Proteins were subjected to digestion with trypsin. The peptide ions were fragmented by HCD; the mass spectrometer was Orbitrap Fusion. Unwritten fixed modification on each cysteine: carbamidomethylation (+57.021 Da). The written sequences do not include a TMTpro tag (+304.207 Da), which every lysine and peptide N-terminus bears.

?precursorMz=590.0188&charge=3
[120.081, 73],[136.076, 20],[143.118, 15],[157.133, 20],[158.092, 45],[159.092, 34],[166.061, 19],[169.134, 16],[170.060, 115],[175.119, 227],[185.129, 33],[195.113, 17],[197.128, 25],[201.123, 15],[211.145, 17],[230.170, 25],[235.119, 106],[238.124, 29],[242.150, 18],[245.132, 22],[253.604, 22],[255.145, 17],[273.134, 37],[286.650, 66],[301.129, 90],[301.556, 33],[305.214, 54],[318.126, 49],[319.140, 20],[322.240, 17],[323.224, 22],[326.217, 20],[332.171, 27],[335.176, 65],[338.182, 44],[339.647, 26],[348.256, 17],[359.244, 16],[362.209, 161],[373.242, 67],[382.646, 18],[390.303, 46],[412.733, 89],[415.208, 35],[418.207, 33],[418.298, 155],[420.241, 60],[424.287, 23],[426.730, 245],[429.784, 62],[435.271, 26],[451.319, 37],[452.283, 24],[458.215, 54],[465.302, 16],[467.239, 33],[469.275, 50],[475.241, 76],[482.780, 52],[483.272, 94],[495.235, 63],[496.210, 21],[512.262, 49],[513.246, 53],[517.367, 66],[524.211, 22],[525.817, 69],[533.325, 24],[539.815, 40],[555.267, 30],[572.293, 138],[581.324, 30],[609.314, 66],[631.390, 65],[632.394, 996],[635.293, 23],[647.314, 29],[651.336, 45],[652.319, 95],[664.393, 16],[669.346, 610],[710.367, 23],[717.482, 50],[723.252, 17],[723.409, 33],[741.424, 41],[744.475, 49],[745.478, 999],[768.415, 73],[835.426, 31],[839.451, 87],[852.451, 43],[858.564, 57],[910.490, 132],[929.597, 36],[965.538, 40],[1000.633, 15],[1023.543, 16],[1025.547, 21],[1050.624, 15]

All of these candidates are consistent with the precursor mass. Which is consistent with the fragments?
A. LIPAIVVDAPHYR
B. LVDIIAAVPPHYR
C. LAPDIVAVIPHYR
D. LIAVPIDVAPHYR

Pick B, LVDIIAAVPPHYR. In terms of matched b and y ions, the counts are 7 for A, 18 for B, 7 for C and 7 for D.

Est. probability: 99%
Peaks accounted for: 745.478 = b4 | 632.394 = b3 | 669.346 = y5 | 175.119 = y1 | 418.298 = b1 | 572.293 = y4 | 910.490 = y8 | 235.119 = int PH | 652.319 = y5-NH3 | 301.129 = int HY | 839.451 = y7 | 475.241 = y3 | 768.415 = y6 | 517.367 = b2 | 286.650 = y4²⁺ | 335.176 = y5²⁺ | 495.235 = int PPHY | 858.564 = b5 | 458.215 = y3-NH3 | 305.214 = cleaved tag | 717.482 = a4 | 390.303 = a1 | 158.092 = y1-NH3 | 338.182 = y2 | 273.134 = int HY-CO | 929.597 = b6 | 185.129 = int IA | 555.267 = y4-NH3 | 238.124 = y3²⁺ | 332.171 = int PPH | 197.128 = int VP | 136.076 = imm Y | 157.133 = int IA-CO | 242.150 = int AAV | 195.113 = int PP | 169.134 = int VP-CO | 1000.633 = b7